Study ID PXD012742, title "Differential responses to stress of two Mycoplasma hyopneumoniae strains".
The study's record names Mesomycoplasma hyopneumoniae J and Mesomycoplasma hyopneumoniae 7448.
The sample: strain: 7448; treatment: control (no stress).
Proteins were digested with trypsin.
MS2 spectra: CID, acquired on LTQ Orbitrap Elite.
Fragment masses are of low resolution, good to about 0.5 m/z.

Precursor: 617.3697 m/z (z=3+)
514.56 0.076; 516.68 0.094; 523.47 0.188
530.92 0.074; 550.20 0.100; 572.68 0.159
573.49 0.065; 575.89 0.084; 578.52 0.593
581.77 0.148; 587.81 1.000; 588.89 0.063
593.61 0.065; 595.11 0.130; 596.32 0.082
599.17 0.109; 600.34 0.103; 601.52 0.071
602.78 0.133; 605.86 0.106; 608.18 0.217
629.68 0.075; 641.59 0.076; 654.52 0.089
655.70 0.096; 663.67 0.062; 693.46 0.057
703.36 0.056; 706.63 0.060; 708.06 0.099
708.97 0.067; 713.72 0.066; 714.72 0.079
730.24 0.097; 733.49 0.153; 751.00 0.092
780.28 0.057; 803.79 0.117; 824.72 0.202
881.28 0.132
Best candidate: TTVRFKPSKVLKDFIA (99%)
Chemical formula: C87H144N22O22; Calculated mass: 1849.0826 Da; Precursor mass error: +2.5 ppm; Cleavages seen: 6 of 15; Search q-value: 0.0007; Taxon: Mesomycoplasma hyopneumoniae; Precursor neutral mass: 1849.087 Da; Order not fixed by the main ion series: T1-K6, P7-K9, V10-L11, F14-I15
Assigned peaks:
514.56 0.076 (none); 516.68 0.094 (none); 523.47 0.188 (b9++)
530.92 0.074 (none); 550.20 0.100 (none); 572.68 0.159 (none)
573.49 0.065 (none); 575.89 0.084 (none); 578.52 0.593 (none)
581.77 0.148 (none); 587.81 1.000 (b15+++); 588.89 0.063 (none)
593.61 0.065 (none); 595.11 0.130 (none); 596.32 0.082 (none)
599.17 0.109 (none); 600.34 0.103 (none); 601.52 0.071 (none)
602.78 0.133 (none); 605.86 0.106 (none); 608.18 0.217 (none)
629.68 0.075 (b11++); 641.59 0.076 (none); 654.52 0.089 (none)
655.70 0.096 (none); 663.67 0.062 (none); 693.46 0.057 (b12++)
703.36 0.056 (none); 706.63 0.060 (none); 708.06 0.099 (none)
708.97 0.067 (none); 713.72 0.066 (none); 714.72 0.079 (none)
730.24 0.097 (none); 733.49 0.153 (b6+); 751.00 0.092 (b13++)
780.28 0.057 (none); 803.79 0.117 (none); 824.72 0.202 (y14++ or b14++)
881.28 0.132 (b15++)